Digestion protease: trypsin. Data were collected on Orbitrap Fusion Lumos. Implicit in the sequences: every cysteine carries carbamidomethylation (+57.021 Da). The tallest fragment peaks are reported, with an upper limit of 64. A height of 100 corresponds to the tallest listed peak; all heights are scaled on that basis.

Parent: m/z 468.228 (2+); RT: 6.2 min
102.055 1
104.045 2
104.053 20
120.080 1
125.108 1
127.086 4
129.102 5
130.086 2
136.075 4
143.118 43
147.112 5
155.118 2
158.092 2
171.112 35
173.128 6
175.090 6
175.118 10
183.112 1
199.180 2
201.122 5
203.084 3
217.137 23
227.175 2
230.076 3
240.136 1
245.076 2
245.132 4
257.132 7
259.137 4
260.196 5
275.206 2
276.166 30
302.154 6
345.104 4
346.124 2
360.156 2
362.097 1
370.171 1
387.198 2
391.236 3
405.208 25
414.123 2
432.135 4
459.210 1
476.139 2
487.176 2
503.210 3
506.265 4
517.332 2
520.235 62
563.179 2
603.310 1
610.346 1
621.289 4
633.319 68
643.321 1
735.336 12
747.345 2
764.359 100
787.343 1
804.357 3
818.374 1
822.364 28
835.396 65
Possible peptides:
1. LSNDDMLK 90%
Elemental formula: C38H66N10O15S
Monoisotopic mass: 934.4430 Da
Backbone bonds with an ion: 7 of 7
Observed mass: 934.441 Da
Residues whose order the peaks leave open: none
Identified fragments: y7 822.36, Imm-M 104.05, y6 735.34, a2 173.13, y1-H2O 129.10, b2 201.12, y2 260.20, y1 147.11, y4 506.27, y5 621.29, y3 391.24, y7-H2O 804.36, y1-NH3 130.09, b2-H2O 183.11